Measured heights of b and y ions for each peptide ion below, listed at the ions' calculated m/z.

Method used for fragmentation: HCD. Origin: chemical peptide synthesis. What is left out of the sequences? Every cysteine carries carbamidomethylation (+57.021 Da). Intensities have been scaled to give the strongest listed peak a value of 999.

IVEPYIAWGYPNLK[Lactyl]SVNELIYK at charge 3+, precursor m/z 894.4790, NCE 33
147.1128	180	y1
213.1598	372	b2
310.1761	543	y2
342.2024	94	b3
423.2602	223	y3
439.2551	22	b4
483.2687	16	y8++
536.3442	156	y4
583.3268	40	y9++
602.3184	122	b5
639.8688	20	y10++
665.3868	94	y5
696.8903	11	y11++
715.4025	137	b6
745.4167	465	y12++
779.4298	298	y6
786.4396	139	b7
826.9484	52	y13++
878.4982	220	y7
948.4987	33	y15++
965.5302	999	y8
972.5189	60	b8
1029.5404	142	b9
1040.5593	12	y17++
1165.6464	571	y9
1192.6038	114	b10
1278.7303	206	y10
1392.7733	129	y11
1489.8260	414	y12
1516.7834	17	b13
1652.8894	17	y13
1709.9109	49	y14

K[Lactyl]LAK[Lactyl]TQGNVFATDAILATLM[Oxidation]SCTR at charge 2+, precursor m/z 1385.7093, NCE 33
175.1190	337	y1
314.2074	474	b2
385.2445	999	b3
585.3607	275	b4

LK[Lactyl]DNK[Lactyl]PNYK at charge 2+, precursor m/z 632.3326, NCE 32
147.1128	165	y1
310.1761	162	y2
314.2074	405	b2
361.1976	11	y5++
424.2191	50	y3
429.2344	263	b3
521.2719	999	y4
543.2773	98	b4
559.2798	22	b8++
575.7906	121	y8++
721.3879	167	y5
743.3934	272	b5
835.4308	255	y6
840.4462	5	b6
950.4578	862	y7
954.4891	7	b7
1150.5739	126	y8

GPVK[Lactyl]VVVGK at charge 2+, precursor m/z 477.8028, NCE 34
147.1128	359	y1
155.0815	999	b2
204.1343	759	y2
254.1499	149	b3
303.2027	585	y3
351.2314	11	y6++
400.7657	18	y7++
402.2711	364	y4
449.2920	320	y8++
454.2660	200	b4
501.3395	450	y5
553.3344	205	b5
652.4028	140	b6
701.4556	749	y6
800.5240	405	y7